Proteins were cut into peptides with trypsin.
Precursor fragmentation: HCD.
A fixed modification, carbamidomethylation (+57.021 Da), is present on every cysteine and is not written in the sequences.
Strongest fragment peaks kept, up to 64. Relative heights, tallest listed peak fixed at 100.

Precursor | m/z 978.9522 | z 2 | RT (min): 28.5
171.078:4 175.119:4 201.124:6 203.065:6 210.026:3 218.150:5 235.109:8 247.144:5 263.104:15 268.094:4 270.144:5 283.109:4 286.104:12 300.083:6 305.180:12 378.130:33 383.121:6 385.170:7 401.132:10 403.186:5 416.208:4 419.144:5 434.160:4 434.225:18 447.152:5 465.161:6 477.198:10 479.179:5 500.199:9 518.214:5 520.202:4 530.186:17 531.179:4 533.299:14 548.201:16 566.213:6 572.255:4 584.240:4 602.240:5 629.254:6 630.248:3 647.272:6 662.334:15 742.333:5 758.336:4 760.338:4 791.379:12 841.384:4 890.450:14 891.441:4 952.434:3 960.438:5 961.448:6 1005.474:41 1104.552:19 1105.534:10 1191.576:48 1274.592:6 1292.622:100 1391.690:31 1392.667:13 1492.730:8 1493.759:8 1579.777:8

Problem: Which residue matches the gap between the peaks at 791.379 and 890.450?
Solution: Difference 99.071, in line with valine (V) (residue mass 99.068).

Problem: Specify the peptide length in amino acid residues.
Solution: Number of residues: 18.

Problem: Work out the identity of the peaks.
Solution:
201.124	y2-NH3
203.065	DS internal
218.150	y2
235.109	a2
263.104	b2
305.180	y3
378.130	b3
416.208	y4-H2O
419.144	DDST internal
434.225	y4
447.152	b4-H2O
465.161	b4
533.299	y5
548.201	b5-H2O
566.213	b5
647.272	b6-H2O
662.334	y6
791.379	y7
890.450	y8
952.434	b9
1005.474	y9
1104.552	y10
1191.576	y11
1274.592	y12-H2O
1292.622	y12
1391.690	y13
1492.730	y14
1579.777	y15

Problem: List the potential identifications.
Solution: FDDSTVTSVDVEEVESAK, probability 0.99

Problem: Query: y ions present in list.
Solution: y2, y3, y4, y5, y6, y7, y8, y9, y10, y11, y12, y13, y14 and y15.

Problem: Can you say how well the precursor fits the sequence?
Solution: That is an error of +2.6 ppm, since the calculated m/z is 978.9497.

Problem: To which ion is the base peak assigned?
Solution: The peak at m/z 1292.622 belongs to y12, i.e. the last 12 residues (TSVDVEEVESAK), charge 1+.